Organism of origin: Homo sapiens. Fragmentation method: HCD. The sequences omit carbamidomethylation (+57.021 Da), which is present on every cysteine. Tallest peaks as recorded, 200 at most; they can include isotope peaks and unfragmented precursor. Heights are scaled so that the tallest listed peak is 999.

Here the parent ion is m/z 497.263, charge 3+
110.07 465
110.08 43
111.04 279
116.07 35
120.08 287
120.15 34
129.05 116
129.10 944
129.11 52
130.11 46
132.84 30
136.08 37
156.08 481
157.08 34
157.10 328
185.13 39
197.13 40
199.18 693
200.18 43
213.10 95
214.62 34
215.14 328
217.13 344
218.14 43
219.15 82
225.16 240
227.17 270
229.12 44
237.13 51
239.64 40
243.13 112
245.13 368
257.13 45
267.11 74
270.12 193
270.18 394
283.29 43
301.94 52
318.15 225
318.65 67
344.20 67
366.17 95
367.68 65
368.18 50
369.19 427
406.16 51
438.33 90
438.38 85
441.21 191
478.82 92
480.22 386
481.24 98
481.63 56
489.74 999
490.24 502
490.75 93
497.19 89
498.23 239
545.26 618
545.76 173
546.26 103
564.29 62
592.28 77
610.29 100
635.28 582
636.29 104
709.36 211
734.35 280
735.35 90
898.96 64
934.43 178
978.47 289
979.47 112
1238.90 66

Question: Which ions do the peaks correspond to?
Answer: 156.08 [y1 +H]; 213.10 [y2 +G]; 270.12 [y3 +G]; 369.19 [y4 +V]; 635.28 [y6 +HQ(+0.98)]; 318.15 [y6^2]; 734.35 [y7 +V]; 367.68 [y7^2]; 441.21 [y8^2 +F]; 978.47 [y9 +P]; 489.74 [y9^2]; 157.10 [b2 +GV]; 270.18 [b3 +L]; 545.26 [y10-18^2]; 129.10 [a2]; 199.18 [internal LL-28]; 215.14 [internal LE-28]; 217.13 [internal PF-28]; 227.17 [internal LL]; 237.13 [internal VH]; 243.13 [internal LE]; 245.13 [internal PF]; 267.11 [internal HQ(+0.98)]; 344.20 [internal PFV]; 366.17 [internal VHQ(+0.98)]; 610.29 [internal PFVHQ(+0.98)]; 709.36 [internal PFVHQ(+0.98)V]; 110.07 [Imm-H]; 120.08 [Imm-F]; 130.11 [a2 M+1]; 157.08 [y1 M+1]; 200.18 [internal LL-28 M+1]; 218.14 [internal PF-28 M+1]; 318.65 [y6^2 M+1]; 368.18 [y7^2 M+1]; 490.24 [y9^2 M+1]; 490.75 [y9^2 M+2]; 545.76 [y10-18^2 M+1]; 546.26 [y10-18^2 M+2]; 636.29 [y6 M+1]; 735.35 [y7 M+1]; 979.47 [y9 M+1]

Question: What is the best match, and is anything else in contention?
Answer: GVLLEPFVHQ(+0.98)VGGH (99%)